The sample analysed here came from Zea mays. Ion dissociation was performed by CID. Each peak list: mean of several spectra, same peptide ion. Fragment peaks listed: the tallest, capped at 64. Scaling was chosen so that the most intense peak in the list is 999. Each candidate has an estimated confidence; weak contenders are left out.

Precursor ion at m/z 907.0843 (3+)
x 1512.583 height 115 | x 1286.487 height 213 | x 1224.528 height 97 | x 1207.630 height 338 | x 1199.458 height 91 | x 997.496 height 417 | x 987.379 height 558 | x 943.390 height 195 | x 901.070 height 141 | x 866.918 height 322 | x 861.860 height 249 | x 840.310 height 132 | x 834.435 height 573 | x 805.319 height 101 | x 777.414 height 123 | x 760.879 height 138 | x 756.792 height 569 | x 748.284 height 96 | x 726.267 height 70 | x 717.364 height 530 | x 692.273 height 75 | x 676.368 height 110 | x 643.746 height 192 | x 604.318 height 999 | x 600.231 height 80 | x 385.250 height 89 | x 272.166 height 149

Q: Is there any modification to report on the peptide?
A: None to report.

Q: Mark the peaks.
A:
  272.166 y2 +PR
  385.250 y3 +L
  676.368 y5 +QY
  777.414 y6 +T
  834.435 y7 +G
  997.496 y8 +Y
  1207.630 y10 +PI
  604.318 y10++
  717.364 y12++ +PE
  760.879 y13++ +S
  866.918 y15++ +PD
  726.267 b7
  840.310 b8 +N
  987.379 b9 +F
  1199.458 b11 +PD
  600.231 b11++
  1286.487 b12 +S
  643.746 b12++
  692.273 b13++ +P
  1512.583 b14 +E
  756.792 b14++
  805.319 b15++ +P
  861.860 b16++ +I
  943.390 b17++ +Y
  1224.528 b22++
  748.284 b14-NH3++
  901.070 precursor-H2O+++

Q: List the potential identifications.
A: NDNSHGTNFPDSPEPIYGTQYLPR [0.99]

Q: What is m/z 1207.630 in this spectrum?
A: The ion observed at m/z 1207.630 is y10. It represents the last 10 residues (PIYGTQYLPR), charge 1+.

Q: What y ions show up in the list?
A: y2, y3, y5, y6, y7, y8, y10, y12, y13 and y15.

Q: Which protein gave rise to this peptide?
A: Sulfite reductase [ferredoxin], chloroplastic (SIR, O23813), residues 252 to 275.